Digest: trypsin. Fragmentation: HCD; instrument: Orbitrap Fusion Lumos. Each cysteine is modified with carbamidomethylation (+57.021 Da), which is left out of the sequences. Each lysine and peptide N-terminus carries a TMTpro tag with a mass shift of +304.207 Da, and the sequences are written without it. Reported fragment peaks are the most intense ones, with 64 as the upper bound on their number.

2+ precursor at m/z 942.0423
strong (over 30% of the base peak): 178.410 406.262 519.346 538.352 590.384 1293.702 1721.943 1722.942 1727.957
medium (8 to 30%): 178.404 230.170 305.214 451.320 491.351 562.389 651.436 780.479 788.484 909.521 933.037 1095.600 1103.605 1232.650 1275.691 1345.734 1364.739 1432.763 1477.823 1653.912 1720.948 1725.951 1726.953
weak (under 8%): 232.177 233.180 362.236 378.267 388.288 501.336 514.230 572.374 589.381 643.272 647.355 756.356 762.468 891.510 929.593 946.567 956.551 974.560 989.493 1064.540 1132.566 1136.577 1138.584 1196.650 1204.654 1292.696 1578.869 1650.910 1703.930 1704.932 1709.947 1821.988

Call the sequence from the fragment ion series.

Charge 2+ and m/z 942.0423 put the neutral mass of the precursor at 1882.070 Da.

From a start of water plus a proton (19.018), the y ions read from the C-terminal end:
y1 451.320: +432.302 = K(+304.21)
y2 538.352: +87.032 = S
y3 651.436: +113.084 = L/I
y4 780.479: +129.043 = E
y5 909.521: +129.042 = E
y6 1095.600: +186.079 = W
y7 1196.650: +101.050 = T
y8 1293.702: +97.052 = P
y9 1364.739: +71.037 = A
y10 1477.823: +113.084 = L/I
What remains between the final y ion and the whole peptide (MH+)? 405.25 = T with the terminal +304.21

b ions read from the N-terminal end; the starting point is a proton (1.007):
b1 406.262: +405.255 = T with the terminal +304.21
b2 519.346: +113.084 = L/I
b3 590.384: +71.038 = A
b5 788.484: +198.100 = possibly P + T (order not shown)
b6 974.560: +186.076 = W
b7 1103.605: +129.045 = E
b8 1232.650: +129.045 = E
b9 1345.734: +113.084 = L/I
b10 1432.763: +87.029 = S
Difference between MH+ less water and the last b ion: 432.30 = K(+304.21)

It matches TLAPTWEELSK, which is 1882.070 Da by calculation. Telling L from I takes more than these masses.

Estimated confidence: almost certain
Ion assignments: [(305.214, "cleaved tag"), (378.267, "a1"), (406.262, "b1"), (451.320, "y1"), (491.351, "a2"), (501.336, "b2-H2O"), (514.230, "PTWE internal"), (519.346, "b2"), (538.352, "y2"), (562.389, "a3"), (572.374, "b3-H2O"), (590.384, "b3"), (643.272, "PTWEE internal"), (647.355, "y8 2+"), (651.436, "y3"), (756.356, "PTWEEL internal"), (762.468, "y4-H2O"), (780.479, "y4"), (788.484, "b5"), (891.510, "y5-H2O"), (909.521, "y5"), (933.037, "precursor-H2O 2+"), (946.567, "a6"), (956.551, "b6-H2O"), (974.560, "b6"), (1095.600, "y6"), (1103.605, "b7"), (1196.650, "y7"), (1204.654, "a8"), (1232.650, "b8"), (1275.691, "y8-H2O"), (1293.702, "y8"), (1345.734, "b9"), (1364.739, "y9"), (1432.763, "b10"), (1477.823, "y10")]